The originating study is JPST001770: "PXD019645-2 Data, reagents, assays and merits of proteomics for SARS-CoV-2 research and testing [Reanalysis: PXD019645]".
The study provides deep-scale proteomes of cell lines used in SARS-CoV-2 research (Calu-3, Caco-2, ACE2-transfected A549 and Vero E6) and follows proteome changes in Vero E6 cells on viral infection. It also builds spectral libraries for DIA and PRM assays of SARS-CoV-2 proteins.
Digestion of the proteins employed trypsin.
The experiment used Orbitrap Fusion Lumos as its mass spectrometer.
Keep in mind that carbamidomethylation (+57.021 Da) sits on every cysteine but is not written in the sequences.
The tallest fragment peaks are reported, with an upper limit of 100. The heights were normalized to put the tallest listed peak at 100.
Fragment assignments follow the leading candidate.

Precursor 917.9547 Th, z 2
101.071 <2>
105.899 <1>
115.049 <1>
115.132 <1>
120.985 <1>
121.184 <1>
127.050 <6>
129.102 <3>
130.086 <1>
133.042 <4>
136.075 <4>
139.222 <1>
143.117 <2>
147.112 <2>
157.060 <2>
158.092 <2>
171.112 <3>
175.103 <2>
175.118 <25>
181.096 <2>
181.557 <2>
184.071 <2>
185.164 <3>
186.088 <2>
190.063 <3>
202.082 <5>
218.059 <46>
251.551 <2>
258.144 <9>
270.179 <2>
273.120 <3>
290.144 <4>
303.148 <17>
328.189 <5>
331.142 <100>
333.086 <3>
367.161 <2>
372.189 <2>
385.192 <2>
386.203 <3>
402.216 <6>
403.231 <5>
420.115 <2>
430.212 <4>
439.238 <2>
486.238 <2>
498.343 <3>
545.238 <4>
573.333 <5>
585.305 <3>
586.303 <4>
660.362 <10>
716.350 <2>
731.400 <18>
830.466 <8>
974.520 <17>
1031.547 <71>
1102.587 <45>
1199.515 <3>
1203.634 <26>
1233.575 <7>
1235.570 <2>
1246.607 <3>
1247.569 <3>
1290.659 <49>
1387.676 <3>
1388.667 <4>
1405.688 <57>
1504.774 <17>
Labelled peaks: 175.118 y1, 290.144 y2, 403.231 y3, 573.333 y5, 660.362 y6, 731.400 y7, 830.466 y8, 974.520 y10, 1031.547 y11, 1102.587 y12, 1203.634 y13, 1290.659 y14, 1405.688 y15, 1504.774 y16, 218.059 b2, 331.142 b3, 430.212 b4, 545.238 b5, 158.092 y1-NH3, 273.120 y2-NH3, 386.203 y3-NH3, 1387.676 y15-H2O, 1388.667 y15-NH3, 133.042 a1, 190.063 a2, 303.148 a3, 402.216 a4, 115.049 int GG, 143.117 int GL-CO, 171.112 int GL, 184.071 int GGS-H2O, 186.088 int AGG, 202.082 int GGS, 258.144 int SVA, 270.179 int GLV
Suggested sequence: CGLVDSTAGGSVASGILDR
Certainty: very high, 99%
Next best: none found
Elemental formula: C74H127N23O29S
Cleavages seen: 15 of 18
Neutral mass: 1833.895 Da